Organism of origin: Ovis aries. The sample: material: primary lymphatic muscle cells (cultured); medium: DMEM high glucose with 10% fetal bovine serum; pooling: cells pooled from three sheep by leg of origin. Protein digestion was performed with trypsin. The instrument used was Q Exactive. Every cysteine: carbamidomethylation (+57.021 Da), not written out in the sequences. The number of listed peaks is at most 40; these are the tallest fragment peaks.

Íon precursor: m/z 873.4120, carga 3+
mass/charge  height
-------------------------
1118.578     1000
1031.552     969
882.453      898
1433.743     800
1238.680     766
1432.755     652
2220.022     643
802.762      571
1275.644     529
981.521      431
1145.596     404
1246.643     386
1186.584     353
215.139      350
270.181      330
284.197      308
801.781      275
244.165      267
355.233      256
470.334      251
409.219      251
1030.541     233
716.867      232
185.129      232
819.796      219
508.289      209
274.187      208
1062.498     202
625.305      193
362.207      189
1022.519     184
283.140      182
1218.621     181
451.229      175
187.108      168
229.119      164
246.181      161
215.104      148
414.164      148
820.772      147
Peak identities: y9+ = 1118.578 | y7+ = 882.453 | y12+ = 1432.755 | y19+ = 2220.022 | y8+ = 981.521 | y10+ = 1246.643 | b3+ = 270.181 | y3+ = 409.219 | y12++ = 716.867 | y4+ = 508.289 | internal PSND = 414.164
Plausible peptides:
* LGVEPSNDDCVSVQHVCTIVSFR [90%]
Mods: only the fixed ones; Elemental formula: C110H176N32O38S2; Calculated mass: 2617.2265 Da; Error: -4.7 ppm; Explained intensity: 36%; Residues whose order the peaks leave open: L1-V3, P5-V11, S12-V13, C17-I19, S21-R23